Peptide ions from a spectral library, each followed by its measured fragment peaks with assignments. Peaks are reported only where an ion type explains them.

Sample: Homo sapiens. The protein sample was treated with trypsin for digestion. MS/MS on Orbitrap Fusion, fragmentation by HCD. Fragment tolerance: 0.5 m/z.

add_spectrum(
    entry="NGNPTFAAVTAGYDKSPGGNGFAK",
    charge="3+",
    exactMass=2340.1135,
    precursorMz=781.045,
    mzs=[129.08, 136.02, 147.08, 172.08, 258.10, 269.06, 286.11, 467.13, 593.29, 649.54, 686.04, 735.55, 747.43, 820.67, 834.42, 835.32, 856.09, 929.73, 962.47, 963.64, 980.19, 1028.79, 1077.52, 1114.52, 1240.59, 1297.62, 1298.62, 1368.62, 1369.65, 1469.71, 1470.69],
    intensities=[21, 11, 10, 30, 10, 15, 31, 4, 5, 6, 15, 13, 25, 23, 13, 9, 33, 30, 11, 7, 21, 100, 10, 6, 6, 15, 12, 10, 7, 15, 9],
    ion=["y1-H2O", "immonium Y", "y1", "b2", "a3", "b3-NH3", "b3", "b5-NH3", "y6", "y13++", "y21+++", "y15++", "y8", "y17++", "y9", "y9 iso1", "y18++", "y19++", "y10", "y10 iso1", "y20++ or b21-H2O++", "y21++", "y11", "y23++", "y12", "y13", "y13 iso1", "y14", "y14 iso1", "y15", "y15 iso1"]
)
Assignment confidence: very high, 99%

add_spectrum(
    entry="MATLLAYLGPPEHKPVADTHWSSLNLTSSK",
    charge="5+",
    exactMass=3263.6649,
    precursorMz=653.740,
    mzs=[129.13, 136.08, 175.11, 234.22, 268.16, 304.10, 321.18, 399.27, 422.26, 583.35, 601.34, 631.38, 681.01, 778.07, 797.05, 834.71, 849.59, 872.06, 873.12, 912.79, 936.47, 937.52, 950.41, 1004.66, 1069.44, 1117.82, 1122.57, 1123.54, 1194.82],
    intensities=[19, 99, 28, 16, 12, 10, 14, 15, 13, 20, 20, 20, 27, 64, 100, 35, 26, 29, 49, 15, 43, 20, 11, 9, 6, 16, 27, 16, 6],
    ion=["y1-H2O", "immonium Y", "a2", "y2", "y5++", "b3", "y3", "b4-H2O", "y4", "b6-H2O", "b6", "y6-H2O", "y12++", "y21+++", "y22+++", "y23+++", "y8", "y16++", "b24+++", "y25+++", "y9", "y9 iso1", "y26+++", "y18++", "y19++", "y20++", "y10", "y10 iso1", "y22++"]
)
Assignment confidence: very high, 99%

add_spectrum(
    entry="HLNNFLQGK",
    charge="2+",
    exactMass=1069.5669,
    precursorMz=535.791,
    mzs=[129.10, 147.09, 204.13, 223.11, 251.12, 315.15, 332.18, 348.12, 445.20, 479.12, 526.87, 592.30, 626.26, 706.39, 739.44, 740.48, 820.44, 867.47, 924.43, 933.49, 934.51],
    intensities=[60, 42, 65, 100, 88, 41, 28, 29, 26, 28, 56, 23, 40, 21, 40, 15, 87, 25, 14, 46, 32],
    ion=["y1-H2O", "y1", "y2", "a2", "b2", "y3-NH3", "y3", "b3-NH3", "y4", "b4", "p-H2O++", "y5", "b5", "y6", "b6", "b6 iso1", "y7", "b7", "b8", "y8", "y8 iso1"]
)
Assignment confidence: very high, 99%

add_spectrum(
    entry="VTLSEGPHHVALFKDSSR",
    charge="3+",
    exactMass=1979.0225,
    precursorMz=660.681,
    mzs=[173.10, 175.19, 183.09, 201.10, 331.12, 349.13, 464.33, 592.30, 594.23, 628.09, 726.00, 790.43, 834.09, 851.16, 890.63, 923.52, 941.21, 1022.58, 1128.45, 1159.61, 1160.69],
    intensities=[45, 31, 22, 41, 10, 20, 10, 17, 21, 47, 46, 18, 99, 35, 100, 26, 53, 11, 7, 12, 10],
    ion=["a2", "y1", "b2-H2O", "b2", "y3-H2O", "y3", "y4", "y5", "y16+++", "y17+++", "y13++", "y14++", "y15++", "b16-H2O++", "y16++", "y8", "y17++", "y9", "b11", "y10", "y10 iso1"]
)
Assignment confidence: very high, 99%